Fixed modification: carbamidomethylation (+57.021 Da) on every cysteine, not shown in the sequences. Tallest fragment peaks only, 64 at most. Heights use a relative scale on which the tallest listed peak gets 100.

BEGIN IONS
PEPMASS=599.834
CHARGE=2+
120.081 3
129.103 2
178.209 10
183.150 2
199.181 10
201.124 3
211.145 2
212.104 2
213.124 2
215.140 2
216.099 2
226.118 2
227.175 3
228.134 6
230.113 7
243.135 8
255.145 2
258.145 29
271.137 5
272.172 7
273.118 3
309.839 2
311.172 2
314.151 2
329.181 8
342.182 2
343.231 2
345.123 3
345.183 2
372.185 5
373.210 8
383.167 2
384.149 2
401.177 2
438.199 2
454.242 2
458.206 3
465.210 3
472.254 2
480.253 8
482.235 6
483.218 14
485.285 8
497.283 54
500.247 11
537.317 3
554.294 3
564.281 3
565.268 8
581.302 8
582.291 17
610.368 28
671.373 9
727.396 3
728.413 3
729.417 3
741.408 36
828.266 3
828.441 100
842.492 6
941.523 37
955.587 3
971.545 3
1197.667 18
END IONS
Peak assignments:
m/z 272.172: y2 +PR
m/z 497.283: y4 +PQ
m/z 610.368: y5 +L
m/z 741.408: y6 +M
m/z 828.441: y7 +S
m/z 941.523: y8 +L
m/z 258.145: b3 +SGL
m/z 255.145: y2-NH3
m/z 480.253: y4-NH3
m/z 183.150: internal LP-CO
m/z 199.181: internal LL-CO
m/z 201.124: internal LS
m/z 211.145: internal LP
m/z 226.118: internal PQ
m/z 227.175: internal LL
m/z 342.182: internal MLP
Suggested sequence: SGLLSMLPQPR
Posterior probability: 99%
Formula: C52H91N15O15S | Calculated mass: 1197.6540 Da | Explained intensity: 58% | Backbone bonds with an ion: 6 of 10 | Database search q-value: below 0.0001 | Protein: Proline-rich protein PRCC (LOC113496667, A0A7E5VTT3) | Protein positions: 122-132 | Taxon: Trichoplusia ni | Precursor neutral mass: 1197.653 Da | Order not shown by the fragments: S1-L3, P8-Q9, P10-R11

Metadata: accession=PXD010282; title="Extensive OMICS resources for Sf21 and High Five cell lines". Species listed for the study: Spodoptera frugiperda and Trichoplusia ni. Sample conditions: strain: High Five; material: cells; extract: tryptic peptides, high pH reversed-phase prefractionated; method: MaxQuant Andromeda peak list, HCD FTMS. Proteins were cut into peptides with trypsin. Peaks come from MaxQuant's processed lists, in which most multiply charged fragments are given as 1+.